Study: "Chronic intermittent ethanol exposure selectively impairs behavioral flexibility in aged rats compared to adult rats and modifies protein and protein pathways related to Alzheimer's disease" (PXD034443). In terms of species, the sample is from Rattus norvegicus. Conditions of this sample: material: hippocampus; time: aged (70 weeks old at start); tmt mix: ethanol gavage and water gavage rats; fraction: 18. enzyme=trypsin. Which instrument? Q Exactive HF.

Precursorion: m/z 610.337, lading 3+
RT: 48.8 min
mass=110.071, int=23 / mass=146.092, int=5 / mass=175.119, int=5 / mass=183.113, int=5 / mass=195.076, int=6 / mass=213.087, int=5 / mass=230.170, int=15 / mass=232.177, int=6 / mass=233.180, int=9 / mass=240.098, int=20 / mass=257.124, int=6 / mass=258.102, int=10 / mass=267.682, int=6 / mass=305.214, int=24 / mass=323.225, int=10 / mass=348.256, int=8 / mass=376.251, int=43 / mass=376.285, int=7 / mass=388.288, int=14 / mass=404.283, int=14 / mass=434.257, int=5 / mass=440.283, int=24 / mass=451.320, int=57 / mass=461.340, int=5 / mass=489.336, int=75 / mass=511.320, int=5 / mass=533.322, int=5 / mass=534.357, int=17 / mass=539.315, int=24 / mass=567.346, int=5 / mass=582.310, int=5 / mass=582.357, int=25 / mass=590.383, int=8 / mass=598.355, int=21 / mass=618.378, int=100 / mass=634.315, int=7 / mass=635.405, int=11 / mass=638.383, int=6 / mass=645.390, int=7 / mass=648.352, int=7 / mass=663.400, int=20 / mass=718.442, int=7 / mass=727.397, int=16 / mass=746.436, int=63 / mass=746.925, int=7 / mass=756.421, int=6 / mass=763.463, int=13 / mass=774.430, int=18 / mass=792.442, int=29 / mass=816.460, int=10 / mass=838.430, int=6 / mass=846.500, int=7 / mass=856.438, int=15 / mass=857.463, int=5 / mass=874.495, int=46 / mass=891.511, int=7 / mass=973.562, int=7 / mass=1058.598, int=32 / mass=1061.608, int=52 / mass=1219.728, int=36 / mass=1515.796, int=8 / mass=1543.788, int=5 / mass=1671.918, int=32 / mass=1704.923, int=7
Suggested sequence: (tmtpro)-ALEQQVEEM(ox)K(tmtpro) (prob. 0.99)
Explained intensity: 53%
Cleavages seen: 9 of 9
Taxon: Rattus norvegicus
Order not shown by the fragments: none
Identified fragments: y1 = 451.320, y2 = 598.355, y3 = 727.397, y4 = 856.438, b1 = 376.251, b2 = 489.336, b3 = 618.378, b4 = 746.436, b5 = 874.495, b6 = 973.562, y2-CH4SO = 534.357, y3-CH4SO = 663.400, y4-CH4SO = 792.442, y4-H2O = 838.430, y5-CH4SO = 891.511, b5-NH3 = 857.463, a1 = 348.256, a2 = 461.340, a3 = 590.383, a4 = 718.442, a5 = 846.500, int QQ = 257.124, intact tag = 305.214